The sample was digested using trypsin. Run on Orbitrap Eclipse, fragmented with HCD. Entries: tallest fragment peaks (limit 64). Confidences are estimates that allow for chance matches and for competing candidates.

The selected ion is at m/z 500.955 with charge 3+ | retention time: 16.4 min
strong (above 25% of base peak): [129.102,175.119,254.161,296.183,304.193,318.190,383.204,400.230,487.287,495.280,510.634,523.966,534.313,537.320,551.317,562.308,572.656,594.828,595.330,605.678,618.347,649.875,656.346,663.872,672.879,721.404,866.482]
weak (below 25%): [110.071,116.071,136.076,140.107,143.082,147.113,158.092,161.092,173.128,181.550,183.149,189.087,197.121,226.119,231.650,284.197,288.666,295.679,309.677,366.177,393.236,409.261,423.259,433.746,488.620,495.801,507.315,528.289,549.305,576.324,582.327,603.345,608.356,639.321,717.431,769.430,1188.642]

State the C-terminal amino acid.
Arginine, symbol R.

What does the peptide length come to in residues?
It contains 12 residues.

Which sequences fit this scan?
RRPPQPIQQPQR
Confidence in the match: 0.99

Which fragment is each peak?
866.482: y7, 175.119: y1, 551.317: b9²⁺, 656.346: y5, 495.280: prec-NH3³⁺, 618.347: b5-NH3, 487.287: b8²⁺, 663.872: b11²⁺, 595.330: y10²⁺+i, 400.230: y3, 254.161: b4²⁺, 318.190: b5²⁺, 594.828: y10²⁺, 672.879: y11²⁺, 383.204: y3-NH3, 296.183: b2-NH3, 423.259: b7²⁺, 309.677: b5-NH3²⁺, 433.746: y7²⁺, 528.289: y4, 393.236: b3-NH3, 639.321: y5-NH3, 226.119: int(PQ), 1188.642: y10, 769.430: y6, 507.315: b4, 197.121: b3-NH3²⁺, 158.092: y1-NH3

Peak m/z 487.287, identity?
At m/z 487.287 the ion is b8²⁺, which denotes the first 8 residues (RRPPQPIQ), charge 2+.